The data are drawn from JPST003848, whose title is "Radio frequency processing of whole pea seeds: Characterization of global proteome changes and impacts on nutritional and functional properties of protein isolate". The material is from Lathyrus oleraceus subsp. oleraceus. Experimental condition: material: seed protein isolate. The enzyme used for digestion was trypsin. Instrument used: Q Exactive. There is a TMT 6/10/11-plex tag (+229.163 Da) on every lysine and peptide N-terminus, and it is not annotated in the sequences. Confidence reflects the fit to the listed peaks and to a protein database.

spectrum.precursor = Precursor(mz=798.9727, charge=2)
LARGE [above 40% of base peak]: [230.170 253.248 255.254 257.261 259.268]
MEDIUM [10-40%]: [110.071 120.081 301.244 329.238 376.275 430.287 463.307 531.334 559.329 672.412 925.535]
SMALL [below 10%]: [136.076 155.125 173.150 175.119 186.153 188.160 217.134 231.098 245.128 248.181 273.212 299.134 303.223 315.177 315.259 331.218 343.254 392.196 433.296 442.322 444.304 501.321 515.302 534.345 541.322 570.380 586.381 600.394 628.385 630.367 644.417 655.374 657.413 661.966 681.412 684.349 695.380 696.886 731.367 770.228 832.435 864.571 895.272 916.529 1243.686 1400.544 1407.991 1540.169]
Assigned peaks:
| m/z | ion |
|---|---|
| 376.275 | y1 |
| 463.307 | y2 |
| 534.345 | y3 |
| 681.412 | y4 |
| 925.535 | y6 |
| 329.238 | b1 |
| 430.287 | b2 |
| 559.329 | b3 |
| 672.412 | b4 |
| 916.529 | b6 |
| 541.322 | b3-H2O |
| 301.244 | a1 |
| 531.334 | a3 |
| 644.417 | a4 |
| 392.196 | int PFF |
| 120.081 | F immonium |
| 230.170 | whole tag |
Best candidate: VTELPFFASK
ID confidence: high, 99%
Not ruled out: -
Modified residues: only the fixed ones
Elemental formula: C71[13C]8H123N13[15N]2O19
Calculated mass: 1595.9329 Da
Error: -1.3 ppm
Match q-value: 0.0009
From protein: Malate dehydrogenase (KIW84_025062, A0A9D4YJF5)
Position in protein: 304-313
Taxon: Pisum sativum
Measured neutral mass: 1595.931 Da
Residues whose order the peaks leave open: P5-F6